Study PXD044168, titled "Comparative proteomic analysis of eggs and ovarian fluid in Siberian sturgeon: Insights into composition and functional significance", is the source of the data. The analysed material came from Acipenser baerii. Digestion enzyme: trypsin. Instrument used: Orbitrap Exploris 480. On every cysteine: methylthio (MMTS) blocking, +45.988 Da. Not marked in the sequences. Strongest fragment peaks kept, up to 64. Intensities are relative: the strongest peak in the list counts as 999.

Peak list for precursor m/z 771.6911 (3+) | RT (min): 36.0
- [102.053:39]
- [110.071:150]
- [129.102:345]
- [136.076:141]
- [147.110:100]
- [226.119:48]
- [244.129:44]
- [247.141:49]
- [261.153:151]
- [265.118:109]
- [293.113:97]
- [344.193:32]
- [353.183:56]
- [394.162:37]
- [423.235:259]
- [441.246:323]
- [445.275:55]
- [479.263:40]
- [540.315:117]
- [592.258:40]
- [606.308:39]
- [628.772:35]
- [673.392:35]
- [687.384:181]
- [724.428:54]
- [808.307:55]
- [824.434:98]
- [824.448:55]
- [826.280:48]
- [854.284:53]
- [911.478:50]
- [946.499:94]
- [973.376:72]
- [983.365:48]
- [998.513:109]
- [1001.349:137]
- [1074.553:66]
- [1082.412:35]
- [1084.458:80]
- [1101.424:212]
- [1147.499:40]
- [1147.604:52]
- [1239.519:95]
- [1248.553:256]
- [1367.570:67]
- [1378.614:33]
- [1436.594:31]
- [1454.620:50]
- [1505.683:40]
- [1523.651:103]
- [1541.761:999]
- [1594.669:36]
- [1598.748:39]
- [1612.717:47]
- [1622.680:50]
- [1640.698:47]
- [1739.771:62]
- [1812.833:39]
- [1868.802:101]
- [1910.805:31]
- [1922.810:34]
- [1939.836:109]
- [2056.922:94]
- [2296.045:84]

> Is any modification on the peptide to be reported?
Nope.

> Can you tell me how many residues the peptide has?
It contains 19 residues.

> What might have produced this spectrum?
- KQEDVDEEEHQSWVEALNK (confident, 99%)

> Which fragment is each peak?
129.102 → y1-H2O
261.153 → y2
110.071 → imm(H)
1939.836 → b16
1868.802 → b15
1239.519 → b10
946.499 → y8
2056.922 → y17
1084.458 → b9-H2O
1367.570 → b11
1074.553 → y9
1739.771 → b14
445.275 → y4
1622.680 → b13-H2O
1454.620 → b12
1640.698 → b13
244.129 → y2-NH3
606.308 → y10++
1598.748 → y13
1812.833 → y15
673.392 → y6
1922.810 → b16-NH3
1910.805 → y16-NH3
1436.594 → b12-H2O

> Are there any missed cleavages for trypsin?
The missed-cleavage count is 1, with no cut after K1.

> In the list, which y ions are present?
y2, y4, y6, y8, y9, y10, y13, y15 and y17.

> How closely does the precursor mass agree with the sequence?
From the calculated m/z, 771.6925, an error of -1.8 ppm follows.